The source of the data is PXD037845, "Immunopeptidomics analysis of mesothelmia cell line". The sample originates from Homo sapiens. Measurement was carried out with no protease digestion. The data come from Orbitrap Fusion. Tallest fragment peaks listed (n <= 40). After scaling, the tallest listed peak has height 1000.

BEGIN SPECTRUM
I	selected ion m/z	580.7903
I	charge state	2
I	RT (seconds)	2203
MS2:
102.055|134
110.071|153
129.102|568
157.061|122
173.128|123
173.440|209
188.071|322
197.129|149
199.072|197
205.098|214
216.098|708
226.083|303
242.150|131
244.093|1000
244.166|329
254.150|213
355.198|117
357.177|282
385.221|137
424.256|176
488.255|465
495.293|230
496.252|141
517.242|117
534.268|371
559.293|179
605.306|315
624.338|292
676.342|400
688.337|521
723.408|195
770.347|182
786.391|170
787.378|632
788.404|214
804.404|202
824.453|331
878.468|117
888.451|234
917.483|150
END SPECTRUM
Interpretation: NEIQAAKNSW (confidence 99%)
PTMs: none
Theoretical neutral mass: 1159.5622 Da
Intensity explained: 48%
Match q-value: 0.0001
Neutral mass: 1159.566 Da
Stretches of unproven order: N1-E2, K7-S9
Assignments: y1 205.098, y4 534.268, y5 605.306, y6 676.342, y7 804.404, y8 917.483, b2 244.093, b3 357.177, y4-NH3 517.242, y7-H2O 786.391, y7-NH3 787.378, b2-H2O 226.083, a2 216.098, int. IQ 242.150, int. AAKN 385.221, immonium E 102.055
Likely interfering peptide: GTLTVEAPM[Oxidation]PK/2 at m/z 580.31, with y2 244.166, y4 488.255, y5 559.293, y6 688.337, y8 888.451